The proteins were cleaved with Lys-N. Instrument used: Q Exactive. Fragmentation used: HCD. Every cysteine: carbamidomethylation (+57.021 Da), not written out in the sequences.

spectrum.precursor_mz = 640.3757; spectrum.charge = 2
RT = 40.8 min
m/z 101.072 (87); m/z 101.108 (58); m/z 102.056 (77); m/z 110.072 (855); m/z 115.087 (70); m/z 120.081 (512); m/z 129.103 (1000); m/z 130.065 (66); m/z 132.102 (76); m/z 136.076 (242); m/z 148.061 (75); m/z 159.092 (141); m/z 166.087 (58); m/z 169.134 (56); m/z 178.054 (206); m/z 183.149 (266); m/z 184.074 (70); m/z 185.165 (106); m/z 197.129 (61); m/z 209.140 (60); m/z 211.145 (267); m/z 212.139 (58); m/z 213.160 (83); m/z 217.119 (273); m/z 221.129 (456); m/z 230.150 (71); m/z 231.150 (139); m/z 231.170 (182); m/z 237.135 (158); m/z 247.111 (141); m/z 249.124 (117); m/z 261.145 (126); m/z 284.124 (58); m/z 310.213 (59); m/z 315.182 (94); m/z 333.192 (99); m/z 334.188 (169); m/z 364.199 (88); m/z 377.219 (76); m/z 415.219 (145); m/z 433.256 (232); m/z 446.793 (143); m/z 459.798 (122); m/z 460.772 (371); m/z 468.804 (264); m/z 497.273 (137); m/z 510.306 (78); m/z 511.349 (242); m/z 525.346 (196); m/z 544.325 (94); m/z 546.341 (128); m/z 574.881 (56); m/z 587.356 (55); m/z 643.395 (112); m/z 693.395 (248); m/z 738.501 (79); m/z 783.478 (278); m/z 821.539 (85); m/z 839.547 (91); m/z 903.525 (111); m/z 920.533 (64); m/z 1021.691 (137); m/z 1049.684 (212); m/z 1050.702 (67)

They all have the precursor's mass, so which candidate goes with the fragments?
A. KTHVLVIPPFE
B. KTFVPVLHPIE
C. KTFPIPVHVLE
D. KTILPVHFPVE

C - KTFPIPVHVLE.

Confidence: 99%
Assigned peaks: a1 101.108, imm. E 102.056, imm. H 110.072, imm. F 120.081, y1 148.061, b2-H2O 212.139, b2 230.150, y2 261.145, internal IPV 310.213, internal PVH 334.188, b3 377.219, internal PVHV 433.256, b8^2+ 460.772, y4 497.273, b9^2+ 510.306, internal PIPVH 544.325, internal PVHVL 546.341, b5 587.356, internal PIPVHV 643.395, y6 693.395, b7 783.478, y8 903.525, b8 920.533